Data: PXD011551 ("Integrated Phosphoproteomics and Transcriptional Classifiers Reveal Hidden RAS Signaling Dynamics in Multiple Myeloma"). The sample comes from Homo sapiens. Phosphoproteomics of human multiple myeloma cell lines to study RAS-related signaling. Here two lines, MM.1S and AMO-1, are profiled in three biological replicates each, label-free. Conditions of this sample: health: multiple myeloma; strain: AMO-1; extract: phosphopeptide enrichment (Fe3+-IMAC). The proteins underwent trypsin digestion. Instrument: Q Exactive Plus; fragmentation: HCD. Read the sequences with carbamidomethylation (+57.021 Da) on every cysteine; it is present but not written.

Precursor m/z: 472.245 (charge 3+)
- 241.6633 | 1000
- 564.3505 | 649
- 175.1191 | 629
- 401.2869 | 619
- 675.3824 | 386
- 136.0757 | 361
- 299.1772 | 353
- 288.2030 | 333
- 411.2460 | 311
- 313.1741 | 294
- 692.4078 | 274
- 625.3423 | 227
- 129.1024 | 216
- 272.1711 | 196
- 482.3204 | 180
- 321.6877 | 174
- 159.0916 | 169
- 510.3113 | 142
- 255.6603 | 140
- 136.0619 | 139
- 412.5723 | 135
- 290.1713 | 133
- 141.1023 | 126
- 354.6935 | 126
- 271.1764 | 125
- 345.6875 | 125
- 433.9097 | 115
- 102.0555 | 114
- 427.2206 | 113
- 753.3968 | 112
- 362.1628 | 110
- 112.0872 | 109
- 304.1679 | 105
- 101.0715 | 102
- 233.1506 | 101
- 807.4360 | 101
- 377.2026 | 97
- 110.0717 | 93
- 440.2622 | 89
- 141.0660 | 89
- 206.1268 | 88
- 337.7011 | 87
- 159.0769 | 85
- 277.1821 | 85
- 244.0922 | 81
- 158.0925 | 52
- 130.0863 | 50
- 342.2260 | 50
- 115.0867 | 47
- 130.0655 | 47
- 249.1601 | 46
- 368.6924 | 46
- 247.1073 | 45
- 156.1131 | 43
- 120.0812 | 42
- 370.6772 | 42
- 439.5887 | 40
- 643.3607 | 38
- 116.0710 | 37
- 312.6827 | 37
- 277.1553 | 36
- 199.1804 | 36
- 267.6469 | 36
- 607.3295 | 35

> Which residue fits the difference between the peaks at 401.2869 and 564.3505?
Peak-to-peak difference 163.0636; matches tyrosine (Y), residue mass 163.0633.

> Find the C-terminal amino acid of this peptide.
The residue is arginine (R).

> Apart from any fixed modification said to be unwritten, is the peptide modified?
Yes, this peptide has phosphorylation on S4.

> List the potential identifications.
RKGS[Phospho]VDQYLLR [0.99]

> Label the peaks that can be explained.
imm Q (101.0715), imm R-NH3 (112.0872), imm Y (136.0757), y1-NH3 (158.0925), y1 (175.1191), b4-H3PO4++ (206.1268), internal DQ (244.0922), internal YL-CO (249.1601), b5-H3PO4++ (255.6603), y2-NH3 (271.1764), internal YL (277.1553), y2 (288.2030), b6-H3PO4++ (313.1741), b3 (342.2260), b6++ (362.1628), b7-H3PO4++ (377.2026), y3 (401.2869), b4-H3PO4 (411.2460), precursor-H3PO4+++ (439.5887), b5-H3PO4 (510.3113), y4 (564.3505), b6-H3PO4 (625.3423), y5-NH3 (675.3824), y5 (692.4078), b7-H3PO4 (753.3968), y6 (807.4360)

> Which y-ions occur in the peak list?
y1, y2, y3, y4, y5 and y6.

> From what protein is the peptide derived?
E3 ubiquitin-protein ligase RNF169 (RNF169, Q8NCN4), residues 690 to 700.

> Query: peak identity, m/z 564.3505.
The ion observed at m/z 564.3505 is y4. It represents the last 4 residues (YLLR), charge 1+.